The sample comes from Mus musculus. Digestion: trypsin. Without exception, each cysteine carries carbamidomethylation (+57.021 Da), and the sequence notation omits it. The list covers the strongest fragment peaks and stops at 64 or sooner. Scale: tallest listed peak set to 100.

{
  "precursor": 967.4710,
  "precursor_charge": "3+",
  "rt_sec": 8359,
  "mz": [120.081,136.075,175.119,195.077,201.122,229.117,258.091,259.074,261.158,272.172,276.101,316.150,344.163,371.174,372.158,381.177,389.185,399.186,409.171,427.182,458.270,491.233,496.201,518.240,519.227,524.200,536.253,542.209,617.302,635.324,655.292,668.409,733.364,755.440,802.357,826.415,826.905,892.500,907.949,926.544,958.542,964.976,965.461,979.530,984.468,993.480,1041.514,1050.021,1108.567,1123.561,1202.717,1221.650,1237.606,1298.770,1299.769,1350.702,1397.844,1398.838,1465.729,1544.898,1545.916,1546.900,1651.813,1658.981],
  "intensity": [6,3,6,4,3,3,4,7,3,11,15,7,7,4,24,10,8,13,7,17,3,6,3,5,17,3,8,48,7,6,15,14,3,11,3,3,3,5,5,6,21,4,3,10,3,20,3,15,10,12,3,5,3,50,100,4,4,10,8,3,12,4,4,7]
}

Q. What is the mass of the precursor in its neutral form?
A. It is 2899.391 Da, since (m/z − 1.00728) × 3 gives that value.

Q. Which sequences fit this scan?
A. (-17.03)-QDSIDLFLGNYSVDELESHSPLSVPR, almost certain, 99%

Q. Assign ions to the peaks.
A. 175.119 = y1; 272.172 = y2; 458.270 = y4; 668.409 = y6; 755.440 = y7; 892.500 = y8; 979.530 = y9; 1108.567 = y10; 1221.650 = y11; 1350.702 = y12; 1465.729 = y13; 733.364 = y13^2; 1651.813 = y15; 826.415 = y15^2; 907.949 = y16^2; 964.976 = y17^2; 993.480 = y18^2; 1050.021 = y19^2; 1123.561 = y20^2; 1237.606 = y22^2; 427.182 = b4; 542.209 = b5; 655.292 = b6; 802.357 = b7; 984.468 = y18-H2O^2; 1041.514 = y19-NH3^2; 409.171 = b4-H2O; 524.200 = b5-H2O; 399.186 = a4; 201.122 = internal SI; 229.117 = internal ID; 261.158 = internal LF; 316.150 = internal DSI; 120.081 = immonium F; 136.075 = immonium Y

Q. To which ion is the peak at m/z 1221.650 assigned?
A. The peak at m/z 1221.650 comes from y11, that is, the last 11 residues (LESHSPLSVPR), charge 1+.

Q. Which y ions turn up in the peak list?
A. y1, y2, y4, y6, y7, y8, y9, y10, y11, y12, y13, y15, y16, y17, y18, y19, y20 and y22.

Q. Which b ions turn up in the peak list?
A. b4, b5, b6 and b7.

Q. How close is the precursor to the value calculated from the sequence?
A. The theoretical m/z is 967.4698, which gives an error of +1.2 ppm.